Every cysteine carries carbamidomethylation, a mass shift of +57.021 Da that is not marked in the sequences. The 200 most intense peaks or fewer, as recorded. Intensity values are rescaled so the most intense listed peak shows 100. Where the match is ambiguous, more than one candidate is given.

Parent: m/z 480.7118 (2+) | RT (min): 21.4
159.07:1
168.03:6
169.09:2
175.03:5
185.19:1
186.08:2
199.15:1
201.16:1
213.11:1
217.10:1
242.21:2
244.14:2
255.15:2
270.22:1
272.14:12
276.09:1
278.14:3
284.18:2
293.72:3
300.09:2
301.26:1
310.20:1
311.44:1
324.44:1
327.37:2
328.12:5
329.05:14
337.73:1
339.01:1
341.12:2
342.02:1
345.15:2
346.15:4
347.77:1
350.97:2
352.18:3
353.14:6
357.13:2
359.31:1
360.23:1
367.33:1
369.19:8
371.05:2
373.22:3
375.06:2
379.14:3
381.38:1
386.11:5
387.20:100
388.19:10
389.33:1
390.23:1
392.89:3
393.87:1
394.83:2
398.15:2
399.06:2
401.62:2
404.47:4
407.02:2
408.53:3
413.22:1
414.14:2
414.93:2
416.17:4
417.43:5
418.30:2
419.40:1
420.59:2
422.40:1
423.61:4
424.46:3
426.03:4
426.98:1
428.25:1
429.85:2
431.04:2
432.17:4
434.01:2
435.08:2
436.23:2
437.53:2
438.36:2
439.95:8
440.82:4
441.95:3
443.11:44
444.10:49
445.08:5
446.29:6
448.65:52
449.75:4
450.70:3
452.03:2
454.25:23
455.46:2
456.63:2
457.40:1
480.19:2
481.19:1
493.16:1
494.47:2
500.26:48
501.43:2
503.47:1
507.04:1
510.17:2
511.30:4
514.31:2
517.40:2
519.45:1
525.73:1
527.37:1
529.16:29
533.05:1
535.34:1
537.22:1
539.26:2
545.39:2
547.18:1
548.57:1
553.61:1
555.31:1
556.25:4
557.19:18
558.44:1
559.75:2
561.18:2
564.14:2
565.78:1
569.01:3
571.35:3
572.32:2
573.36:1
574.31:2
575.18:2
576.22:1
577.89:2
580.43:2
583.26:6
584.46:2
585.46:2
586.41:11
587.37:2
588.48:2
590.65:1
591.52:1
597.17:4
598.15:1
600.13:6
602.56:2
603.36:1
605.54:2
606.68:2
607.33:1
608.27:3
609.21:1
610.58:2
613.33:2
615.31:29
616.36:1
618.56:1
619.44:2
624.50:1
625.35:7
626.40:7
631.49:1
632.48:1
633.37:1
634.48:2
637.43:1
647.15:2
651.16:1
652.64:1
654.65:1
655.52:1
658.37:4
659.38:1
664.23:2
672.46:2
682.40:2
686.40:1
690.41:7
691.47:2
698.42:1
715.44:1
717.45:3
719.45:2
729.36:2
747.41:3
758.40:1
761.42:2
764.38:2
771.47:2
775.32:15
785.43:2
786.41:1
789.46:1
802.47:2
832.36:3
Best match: QGCDIS(fo)PR (0.90)
Modified residues: formylation on S6
Calculated mass: 959.4131 Da
Error: -4.2 ppm
Intensity explained: 44%
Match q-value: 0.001
Precursor neutral mass: 959.409 Da
Order taken from the database: none
Annotated peaks: 175.03 = y1, 272.14 = y2, 387.20 = y3, 500.26 = y4, 615.31 = y5, 775.32 = y6, 832.36 = y7, 186.08 = b2, 346.15 = b3, 255.15 = y2-NH3, 369.19 = y3-H2O, 168.03 = b2-H2O, 328.12 = b3-H2O, 329.05 = b3-NH3, 443.11 = b4-H2O, 444.10 = b4-NH3, 556.25 = b5-H2O, 557.19 = b5-NH3, 445.08 = b4-NH3+i, 501.43 = y4+i, 616.36 = y5+i

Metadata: Organisms in this study: Mus musculus and Rattus norvegicus. Sample conditions: method: Orbitrap Elite, nanoLC-MS/MS, CID top-10, positive; genotype: wild type; treatment: affinity purification with anti-GluA1-4 antibody mix. Cleaved with trypsin. Fragmentation: CID. Fragment masses are of low resolution, good to about 0.5 m/z.